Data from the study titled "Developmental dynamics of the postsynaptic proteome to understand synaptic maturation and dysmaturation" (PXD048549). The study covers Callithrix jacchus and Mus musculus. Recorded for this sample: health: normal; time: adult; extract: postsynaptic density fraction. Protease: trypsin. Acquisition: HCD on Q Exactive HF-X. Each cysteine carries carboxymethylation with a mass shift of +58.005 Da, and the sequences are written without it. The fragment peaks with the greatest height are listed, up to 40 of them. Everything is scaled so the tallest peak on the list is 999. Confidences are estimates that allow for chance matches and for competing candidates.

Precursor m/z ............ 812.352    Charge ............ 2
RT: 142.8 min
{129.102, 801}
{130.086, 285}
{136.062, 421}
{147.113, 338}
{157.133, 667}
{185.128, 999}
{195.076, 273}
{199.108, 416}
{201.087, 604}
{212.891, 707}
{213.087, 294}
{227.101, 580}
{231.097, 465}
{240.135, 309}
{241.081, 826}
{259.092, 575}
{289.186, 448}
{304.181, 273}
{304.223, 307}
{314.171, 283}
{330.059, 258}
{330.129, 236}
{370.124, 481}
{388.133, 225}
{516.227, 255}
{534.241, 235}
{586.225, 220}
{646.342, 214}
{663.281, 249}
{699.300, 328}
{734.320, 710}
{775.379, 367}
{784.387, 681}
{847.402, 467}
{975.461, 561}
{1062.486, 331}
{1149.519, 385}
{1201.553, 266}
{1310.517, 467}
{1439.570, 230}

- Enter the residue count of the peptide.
  It has 14 residues.

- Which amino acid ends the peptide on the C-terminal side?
  Lysine, K.

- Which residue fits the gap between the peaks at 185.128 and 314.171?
  The gap amounts to 129.043; the matching residue is glutamate (E) at residue mass 129.043.

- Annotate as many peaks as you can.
  147.113: y1 +K; 534.241: y4 +EEE; 663.281: y5 +E; 734.320: y6 +A; 847.402: y7 +L; 975.461: y8 +Q; 1062.486: y9 +S; 1149.519: y10 +S; 1439.570: y12 +EC; 185.128: b2 +IA; 314.171: b3 +E; 129.102: y1-H2O; 130.086: y1-NH3; 516.227: y4-H2O; 157.133: a2; 330.129: AEE internal; 370.124: EEE-H2O internal; 388.133: EEE internal

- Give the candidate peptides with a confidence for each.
  IAECSSQLAEEEEK - high